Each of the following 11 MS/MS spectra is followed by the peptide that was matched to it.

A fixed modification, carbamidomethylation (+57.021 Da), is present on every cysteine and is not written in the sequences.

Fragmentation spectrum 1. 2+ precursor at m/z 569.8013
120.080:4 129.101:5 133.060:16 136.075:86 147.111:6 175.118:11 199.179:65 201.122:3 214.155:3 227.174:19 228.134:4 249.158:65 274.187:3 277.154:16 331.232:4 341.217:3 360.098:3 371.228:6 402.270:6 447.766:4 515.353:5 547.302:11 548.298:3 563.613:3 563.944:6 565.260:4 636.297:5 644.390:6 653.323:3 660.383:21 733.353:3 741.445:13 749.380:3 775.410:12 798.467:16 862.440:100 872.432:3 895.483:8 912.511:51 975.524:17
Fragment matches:
m/z 175.12: y1
m/z 274.19: y2
m/z 547.30: y4
m/z 660.38: y5
m/z 775.41: y6
m/z 862.44: y7
m/z 975.52: y8
m/z 277.15: b2
m/z 249.16: a2
m/z 201.12: int. LS
m/z 136.08: Y immonium
First choice: YLSDLCIVR (very strong, 99%)

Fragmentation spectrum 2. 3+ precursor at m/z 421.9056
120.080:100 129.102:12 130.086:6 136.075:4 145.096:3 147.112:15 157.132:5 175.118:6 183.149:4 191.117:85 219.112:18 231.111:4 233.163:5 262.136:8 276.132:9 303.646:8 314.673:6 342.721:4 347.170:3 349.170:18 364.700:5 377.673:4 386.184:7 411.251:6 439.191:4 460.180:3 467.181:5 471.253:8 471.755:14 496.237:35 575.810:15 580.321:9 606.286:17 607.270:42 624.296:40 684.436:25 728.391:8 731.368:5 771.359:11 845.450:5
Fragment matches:
m/z 175.12: y1
m/z 684.44: y6
m/z 342.72: y6++
m/z 411.25: y7++
m/z 575.81: y10++
m/z 157.13: a2
First choice: IAEEHPVLTVR (strong, 90%)

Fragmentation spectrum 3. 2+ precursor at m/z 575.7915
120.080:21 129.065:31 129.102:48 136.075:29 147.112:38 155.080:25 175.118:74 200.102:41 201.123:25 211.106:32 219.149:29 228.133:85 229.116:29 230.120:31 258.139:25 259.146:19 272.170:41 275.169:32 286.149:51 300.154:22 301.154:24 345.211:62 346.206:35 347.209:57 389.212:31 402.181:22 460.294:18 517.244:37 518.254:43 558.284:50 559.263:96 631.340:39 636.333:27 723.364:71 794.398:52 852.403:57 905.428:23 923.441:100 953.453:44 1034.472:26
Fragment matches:
m/z 147.11: y1
m/z 275.17: y2
m/z 389.21: y3
m/z 518.25: y4
m/z 631.34: y5
m/z 794.40: y6
m/z 923.44: y7
m/z 228.13: b2
m/z 129.10: y1-H2O
m/z 905.43: y7-H2O
m/z 1034.47: y8-NH3
m/z 517.24: y8-H2O++
m/z 211.11: b2-NH3
m/z 136.08: Y immonium
First choice: VQEYLENQK (very strong, 99%)

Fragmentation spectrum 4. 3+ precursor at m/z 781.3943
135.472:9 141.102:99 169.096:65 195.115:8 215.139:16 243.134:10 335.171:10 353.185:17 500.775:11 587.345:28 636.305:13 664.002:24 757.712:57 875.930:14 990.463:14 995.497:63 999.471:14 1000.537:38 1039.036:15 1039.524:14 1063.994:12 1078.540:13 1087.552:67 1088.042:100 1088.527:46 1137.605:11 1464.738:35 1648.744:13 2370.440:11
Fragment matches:
m/z 1000.54: y9
m/z 500.78: y9++
m/z 1137.61: y10
m/z 1464.74: y13
m/z 875.93: y16++
m/z 995.50: y19++
m/z 1039.04: y20++
m/z 1087.55: y21++
m/z 757.71: y22+++
m/z 169.10: b2
m/z 353.19: b4
m/z 1078.54: y21-H2O++
m/z 335.17: b4-H2O
m/z 141.10: a2
m/z 215.14: int. LT
First choice: APPSPAANATPTEHPLTTAQQNK (strong, 90%)

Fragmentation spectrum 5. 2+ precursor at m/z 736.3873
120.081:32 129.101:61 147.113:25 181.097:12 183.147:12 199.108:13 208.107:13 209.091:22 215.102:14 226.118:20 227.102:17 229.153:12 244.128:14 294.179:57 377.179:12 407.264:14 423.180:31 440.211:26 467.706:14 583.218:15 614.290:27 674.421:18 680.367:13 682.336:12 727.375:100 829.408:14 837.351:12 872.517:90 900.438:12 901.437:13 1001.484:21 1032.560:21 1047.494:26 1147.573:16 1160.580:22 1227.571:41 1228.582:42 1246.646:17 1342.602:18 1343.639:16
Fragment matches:
m/z 147.11: y1
m/z 294.18: y2
m/z 407.26: y3
m/z 674.42: y6
m/z 872.52: y8
m/z 1032.56: y9
m/z 1147.57: y10
m/z 1246.65: y11
m/z 226.12: b2
m/z 440.21: b4
m/z 129.10: y1-H2O
m/z 208.11: b2-H2O
m/z 209.09: b2-NH3
m/z 423.18: b4-NH3
m/z 583.22: b5-NH3
m/z 837.35: b8-H2O
m/z 1047.49: b10-H2O
m/z 1160.58: b11-H2O
m/z 727.38: prec-H2O++
m/z 181.10: int. PT-H2O
m/z 199.11: int. PT
m/z 215.10: int. VD
m/z 120.08: F immonium
First choice: QPVDCPTGPLIFK (very strong, 99%)

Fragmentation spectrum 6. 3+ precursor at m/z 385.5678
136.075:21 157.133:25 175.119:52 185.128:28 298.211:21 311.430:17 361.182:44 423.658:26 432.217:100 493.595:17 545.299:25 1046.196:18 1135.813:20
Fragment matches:
m/z 175.12: y1
m/z 361.18: y3
m/z 432.22: y4
m/z 545.30: y5
m/z 185.13: b2
m/z 298.21: b3
m/z 157.13: a2
First choice: IALLQALAGER (very strong, 99%)

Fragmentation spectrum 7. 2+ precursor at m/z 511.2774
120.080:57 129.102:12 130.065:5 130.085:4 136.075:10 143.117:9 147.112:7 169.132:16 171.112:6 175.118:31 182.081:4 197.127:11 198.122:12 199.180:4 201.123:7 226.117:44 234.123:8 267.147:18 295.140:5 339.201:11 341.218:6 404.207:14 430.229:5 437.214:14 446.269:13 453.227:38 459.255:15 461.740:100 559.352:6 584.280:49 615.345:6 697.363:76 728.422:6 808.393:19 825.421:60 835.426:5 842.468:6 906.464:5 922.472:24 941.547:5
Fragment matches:
m/z 175.12: y1
m/z 437.21: y3
m/z 584.28: y4
m/z 697.36: y5
m/z 825.42: y6
m/z 922.47: y7
m/z 461.74: y7++
m/z 197.13: b2
m/z 808.39: y6-NH3
m/z 404.21: y6-H2O++
m/z 453.23: y7-NH3++
m/z 169.13: a2
m/z 198.12: int. PQ-CO
m/z 226.12: int. PQ
m/z 267.15: int. FF-CO
m/z 295.14: int. FF
m/z 339.20: int. PQL
m/z 120.08: F immonium
First choice: VPQLFFDR (very strong, 99%)

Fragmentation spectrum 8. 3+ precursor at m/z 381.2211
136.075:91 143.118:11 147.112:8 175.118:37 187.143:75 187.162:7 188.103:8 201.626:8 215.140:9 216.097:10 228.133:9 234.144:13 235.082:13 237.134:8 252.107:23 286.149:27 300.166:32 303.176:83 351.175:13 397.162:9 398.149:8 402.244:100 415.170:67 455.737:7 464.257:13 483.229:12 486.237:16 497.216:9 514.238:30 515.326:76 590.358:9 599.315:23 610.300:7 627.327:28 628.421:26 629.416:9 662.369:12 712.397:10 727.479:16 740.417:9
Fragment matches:
m/z 175.12: y1
m/z 303.18: y2
m/z 402.24: y3
m/z 201.63: y3++
m/z 515.33: y4
m/z 628.42: y5
m/z 727.48: y6
m/z 415.17: b3
m/z 514.24: b4
m/z 627.33: b5
m/z 286.15: y2-NH3
m/z 397.16: b3-H2O
m/z 398.15: b3-NH3
m/z 497.22: b4-NH3
m/z 610.30: b5-NH3
m/z 228.13: int. VQ
m/z 237.13: int. HV
m/z 252.11: int. NH
m/z 351.18: int. NHV
m/z 464.26: int. NHVL
m/z 136.08: Y immonium
First choice: YNHVLLVQR (very strong, 99%)

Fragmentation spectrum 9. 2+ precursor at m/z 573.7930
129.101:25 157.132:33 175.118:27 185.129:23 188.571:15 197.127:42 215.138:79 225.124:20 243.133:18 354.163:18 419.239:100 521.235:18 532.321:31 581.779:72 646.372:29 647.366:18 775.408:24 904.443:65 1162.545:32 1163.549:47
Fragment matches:
m/z 175.12: y1
m/z 419.24: y3
m/z 532.32: y4
m/z 646.37: y5
m/z 775.41: y6
m/z 904.44: y7
m/z 243.13: b2
m/z 225.12: b2-H2O
m/z 354.16: b3-H2O
m/z 215.14: a2
First choice: EIEENIPFR (very strong, 99%)

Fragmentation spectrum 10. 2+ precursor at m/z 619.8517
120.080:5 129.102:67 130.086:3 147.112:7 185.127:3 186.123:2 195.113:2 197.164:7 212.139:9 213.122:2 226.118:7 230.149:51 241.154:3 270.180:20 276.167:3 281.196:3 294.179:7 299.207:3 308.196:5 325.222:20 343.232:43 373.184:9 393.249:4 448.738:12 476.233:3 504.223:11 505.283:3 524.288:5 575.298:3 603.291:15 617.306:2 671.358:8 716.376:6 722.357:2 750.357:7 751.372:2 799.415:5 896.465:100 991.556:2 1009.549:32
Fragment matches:
m/z 147.11: y1
m/z 294.18: y2
m/z 393.25: y3
m/z 524.29: y4
m/z 671.36: y5
m/z 799.42: y6
m/z 896.47: y7
m/z 448.74: y7++
m/z 1009.55: y8
m/z 505.28: y8++
m/z 230.15: b2
m/z 343.23: b3
m/z 129.10: y1-H2O
m/z 130.09: y1-NH3
m/z 276.17: y2-H2O
m/z 212.14: b2-H2O
m/z 213.12: b2-NH3
m/z 325.22: b3-H2O
m/z 226.12: int. PQ
m/z 373.18: int. PQF
m/z 504.22: int. PQFM
m/z 603.29: int. PQFMV
m/z 750.36: int. PQFMVF
m/z 120.08: F immonium
First choice: TKLPQFMVFK (very strong, 99%)

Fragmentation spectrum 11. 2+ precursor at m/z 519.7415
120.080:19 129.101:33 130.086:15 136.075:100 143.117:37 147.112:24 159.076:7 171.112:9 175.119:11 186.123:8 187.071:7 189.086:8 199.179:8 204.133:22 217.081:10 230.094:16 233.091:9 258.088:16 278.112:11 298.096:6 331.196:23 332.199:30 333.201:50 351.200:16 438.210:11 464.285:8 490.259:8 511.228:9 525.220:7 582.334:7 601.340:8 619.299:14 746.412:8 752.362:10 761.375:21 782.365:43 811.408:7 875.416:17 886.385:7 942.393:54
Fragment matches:
m/z 147.11: y1
m/z 204.13: y2
m/z 351.20: y3
m/z 464.29: y4
m/z 601.34: y5
m/z 761.38: y6
m/z 875.42: y7
m/z 438.21: y7++
m/z 278.11: b2
m/z 129.10: y1-H2O
m/z 130.09: y1-NH3
m/z 186.12: y2-H2O
m/z 511.23: prec-NH3++
m/z 525.22: int. NCHL
m/z 120.08: F immonium
m/z 136.08: Y immonium
First choice: YNCHLFGK (strong, 90%)

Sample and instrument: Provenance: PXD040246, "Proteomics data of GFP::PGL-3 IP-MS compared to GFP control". Sample source (organism): Caenorhabditis elegans. Sample conditions: material: embryos; treatment: heat stress (26 °C); extract: GFP-Trap immunoprecipitation. Proteolytic enzyme: trypsin. How were the spectra acquired? On Orbitrap Exploris 480, using HCD.